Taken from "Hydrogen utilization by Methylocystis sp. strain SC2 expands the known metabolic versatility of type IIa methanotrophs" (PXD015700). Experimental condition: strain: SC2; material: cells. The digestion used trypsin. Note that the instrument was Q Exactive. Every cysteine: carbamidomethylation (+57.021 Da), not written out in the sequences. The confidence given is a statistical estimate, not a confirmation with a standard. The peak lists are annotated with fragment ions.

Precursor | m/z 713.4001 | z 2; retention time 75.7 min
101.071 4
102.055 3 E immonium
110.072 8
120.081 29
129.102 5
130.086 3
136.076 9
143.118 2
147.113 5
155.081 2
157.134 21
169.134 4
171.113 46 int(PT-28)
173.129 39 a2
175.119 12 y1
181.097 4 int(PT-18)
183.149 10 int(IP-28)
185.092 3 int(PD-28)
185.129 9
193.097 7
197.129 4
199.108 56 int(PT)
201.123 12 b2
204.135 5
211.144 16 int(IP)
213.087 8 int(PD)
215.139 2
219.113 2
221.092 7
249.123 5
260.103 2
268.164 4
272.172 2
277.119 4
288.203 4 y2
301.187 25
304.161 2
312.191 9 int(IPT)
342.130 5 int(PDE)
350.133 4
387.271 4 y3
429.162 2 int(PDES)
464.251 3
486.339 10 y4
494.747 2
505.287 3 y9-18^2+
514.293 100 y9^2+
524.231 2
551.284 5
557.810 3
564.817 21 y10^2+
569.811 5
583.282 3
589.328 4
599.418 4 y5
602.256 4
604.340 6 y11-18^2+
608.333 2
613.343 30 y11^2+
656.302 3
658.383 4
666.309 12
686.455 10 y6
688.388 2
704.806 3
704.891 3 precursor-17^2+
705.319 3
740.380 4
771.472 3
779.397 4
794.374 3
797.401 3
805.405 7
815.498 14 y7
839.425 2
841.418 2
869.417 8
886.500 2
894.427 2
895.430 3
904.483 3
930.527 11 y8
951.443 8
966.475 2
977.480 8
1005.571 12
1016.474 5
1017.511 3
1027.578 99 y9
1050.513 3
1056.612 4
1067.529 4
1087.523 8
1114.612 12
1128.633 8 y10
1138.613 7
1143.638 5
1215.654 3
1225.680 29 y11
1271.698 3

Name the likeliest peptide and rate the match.
SIPTPDESIVVIR, 99%

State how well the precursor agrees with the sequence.
Since the calculated m/z is 713.4010, the error works out to -1.3 ppm.

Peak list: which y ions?
y1, y2, y3, y4, y5, y6, y7, y8, y9, y10 and y11.